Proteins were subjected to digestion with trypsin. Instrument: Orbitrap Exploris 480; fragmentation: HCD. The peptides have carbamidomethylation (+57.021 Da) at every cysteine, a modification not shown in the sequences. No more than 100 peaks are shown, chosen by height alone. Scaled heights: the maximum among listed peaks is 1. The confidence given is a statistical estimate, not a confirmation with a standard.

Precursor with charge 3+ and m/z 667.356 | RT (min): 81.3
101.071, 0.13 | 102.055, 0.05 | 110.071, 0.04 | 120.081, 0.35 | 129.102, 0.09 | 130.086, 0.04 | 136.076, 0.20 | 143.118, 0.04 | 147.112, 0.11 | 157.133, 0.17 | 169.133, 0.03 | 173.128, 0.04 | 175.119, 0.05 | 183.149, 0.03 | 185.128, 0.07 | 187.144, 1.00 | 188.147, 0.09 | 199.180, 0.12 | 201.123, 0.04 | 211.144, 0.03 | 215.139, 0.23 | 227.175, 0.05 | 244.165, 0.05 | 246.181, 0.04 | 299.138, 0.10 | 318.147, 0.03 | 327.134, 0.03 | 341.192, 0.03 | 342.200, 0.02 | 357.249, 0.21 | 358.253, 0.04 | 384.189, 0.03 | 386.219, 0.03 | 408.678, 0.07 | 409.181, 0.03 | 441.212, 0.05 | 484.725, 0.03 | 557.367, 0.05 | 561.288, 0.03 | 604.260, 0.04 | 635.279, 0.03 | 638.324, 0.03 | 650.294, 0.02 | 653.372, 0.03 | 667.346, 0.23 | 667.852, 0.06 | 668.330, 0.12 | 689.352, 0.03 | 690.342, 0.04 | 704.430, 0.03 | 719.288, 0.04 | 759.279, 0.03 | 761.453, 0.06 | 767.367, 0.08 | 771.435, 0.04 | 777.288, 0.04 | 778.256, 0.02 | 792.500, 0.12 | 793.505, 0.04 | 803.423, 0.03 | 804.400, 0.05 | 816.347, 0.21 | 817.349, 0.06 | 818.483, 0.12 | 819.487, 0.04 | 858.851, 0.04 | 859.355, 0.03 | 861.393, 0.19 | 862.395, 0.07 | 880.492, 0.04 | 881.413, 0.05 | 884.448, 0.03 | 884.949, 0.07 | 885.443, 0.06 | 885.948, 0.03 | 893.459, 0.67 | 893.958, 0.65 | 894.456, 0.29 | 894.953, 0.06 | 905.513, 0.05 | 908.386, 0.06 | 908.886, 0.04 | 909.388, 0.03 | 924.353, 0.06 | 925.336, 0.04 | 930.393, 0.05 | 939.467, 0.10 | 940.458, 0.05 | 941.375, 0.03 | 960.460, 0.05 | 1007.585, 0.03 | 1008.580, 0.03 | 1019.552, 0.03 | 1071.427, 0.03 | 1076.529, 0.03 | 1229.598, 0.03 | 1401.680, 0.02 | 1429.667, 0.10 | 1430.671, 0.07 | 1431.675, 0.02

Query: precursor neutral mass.
The value is 1999.046 Da, the product of (m/z − 1.00728) and 3.

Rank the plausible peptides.
1) TLPSRPEAENSGGFSLPIK, almost certain, 99%

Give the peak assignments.
147.112 y1, 357.249 y3, 557.367 y5, 704.430 y6, 761.453 y7, 818.483 y8, 905.513 y9, 1019.552 y10, 893.459 y17++, 215.139 b2, 129.102 y1-H2O, 130.086 y1-NH3, 884.448 y17-H2O++, 884.949 y17-NH3++, 187.144 a2, 173.128 int SL-CO, 183.149 int LP-CO, 201.123 int SL, 211.144 int LP, 341.192 int PSR, 638.324 int PSRPEA, 102.055 immonium E, 120.081 immonium F, 188.147 a2 isotope, 358.253 y3 isotope, 819.487 y8 isotope, 885.443 y17-NH3++ isotope, 885.948 y17-NH3++ 2nd isotope, 893.958 y17++ isotope, 894.456 y17++ 2nd isotope, 894.953 y17++ 3rd isotope
Probably co-isolated: LIDEDTEEEKTYQIVGDQEADVK, charge 4, m/z 667.57; its peaks: 227.175 b2, 246.181 y2, 342.200 b3, 561.288 y5, 861.393 y8, 960.460 y9